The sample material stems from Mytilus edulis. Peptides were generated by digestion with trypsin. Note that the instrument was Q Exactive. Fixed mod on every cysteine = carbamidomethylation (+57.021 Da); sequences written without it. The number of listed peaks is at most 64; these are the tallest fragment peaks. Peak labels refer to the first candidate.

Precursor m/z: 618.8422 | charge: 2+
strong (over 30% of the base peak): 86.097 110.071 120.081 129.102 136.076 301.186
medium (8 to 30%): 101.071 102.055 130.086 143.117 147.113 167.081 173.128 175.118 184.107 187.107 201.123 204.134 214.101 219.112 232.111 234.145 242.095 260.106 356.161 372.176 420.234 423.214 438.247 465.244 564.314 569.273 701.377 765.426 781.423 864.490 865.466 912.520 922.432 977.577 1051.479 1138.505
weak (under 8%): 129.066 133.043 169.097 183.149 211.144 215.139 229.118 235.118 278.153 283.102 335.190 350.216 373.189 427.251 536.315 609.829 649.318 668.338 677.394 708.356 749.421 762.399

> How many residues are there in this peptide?
The peptide has 11 residues.

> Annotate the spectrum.
- imm L/I, 86.097
- a1, 101.071
- imm H, 110.071
- y1-H2O, 129.102
- y1-NH3, 130.086
- y1, 147.113
- y2-NH3, 187.107
- y2, 204.134
- a2, 232.111
- int. HP, 235.118
- b2-H2O, 242.095
- b2, 260.106
- y3, 301.186
- int. VLH, 350.216
- b3-NH3, 356.161
- b3, 373.189
- y4-H2O, 420.234
- y4, 438.247
- int. DVLH, 465.244
- b5-H2O, 569.273
- b6-H2O, 668.338
- y7, 765.426
- b7-H2O, 781.423
- y8, 864.490
- y9, 977.577

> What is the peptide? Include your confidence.
QMIVDVLHPGK - confident